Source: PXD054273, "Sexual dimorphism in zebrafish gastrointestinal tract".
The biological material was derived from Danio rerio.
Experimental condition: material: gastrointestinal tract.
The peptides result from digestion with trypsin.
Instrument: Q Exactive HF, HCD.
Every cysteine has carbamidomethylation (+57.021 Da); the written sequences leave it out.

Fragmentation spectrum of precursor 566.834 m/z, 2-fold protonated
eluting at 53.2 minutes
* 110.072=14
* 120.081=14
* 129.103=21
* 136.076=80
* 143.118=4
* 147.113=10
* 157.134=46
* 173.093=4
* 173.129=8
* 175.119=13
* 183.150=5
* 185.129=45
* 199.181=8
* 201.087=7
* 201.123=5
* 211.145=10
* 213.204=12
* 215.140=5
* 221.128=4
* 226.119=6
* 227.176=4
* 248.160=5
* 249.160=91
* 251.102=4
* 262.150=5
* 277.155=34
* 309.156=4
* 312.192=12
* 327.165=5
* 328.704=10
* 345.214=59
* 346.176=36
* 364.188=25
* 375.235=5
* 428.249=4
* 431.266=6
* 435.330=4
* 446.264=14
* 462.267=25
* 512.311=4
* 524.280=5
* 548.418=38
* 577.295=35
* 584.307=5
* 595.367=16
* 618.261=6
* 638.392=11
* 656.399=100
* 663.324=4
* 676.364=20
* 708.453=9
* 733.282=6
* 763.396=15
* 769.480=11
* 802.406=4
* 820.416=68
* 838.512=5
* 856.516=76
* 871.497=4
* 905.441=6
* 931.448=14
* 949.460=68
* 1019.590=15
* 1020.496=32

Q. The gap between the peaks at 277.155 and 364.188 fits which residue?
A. Measured gap 87.033 versus residue mass 87.032: a match to serine (S).

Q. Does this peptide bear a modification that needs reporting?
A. None.

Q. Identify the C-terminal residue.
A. Lysine (K).

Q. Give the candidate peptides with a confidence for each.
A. LYSLPLTPTK
Confidence in the match: very strong

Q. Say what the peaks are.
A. 656.399: y6 | 249.160: a2 | 136.076: immonium Y | 856.516: y8 | 345.214: y3 | 346.176: b3-H2O | 277.155: b2 | 364.188: b3 | 129.103: y1-H2O | 1019.590: y9 | 446.264: y4 | 312.192: int PLT | 638.392: y6-H2O | 769.480: y7 | 211.145: int LP | 328.704: y6²⁺ | 147.113: y1 | 173.129: int SL-CO | 248.160: y2 | 183.150: int LP-CO | 201.123: int SL | 215.140: int LT | 838.512: y8-H2O | 251.102: int YS | 428.249: y4-H2O

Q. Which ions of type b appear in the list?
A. b2 and b3.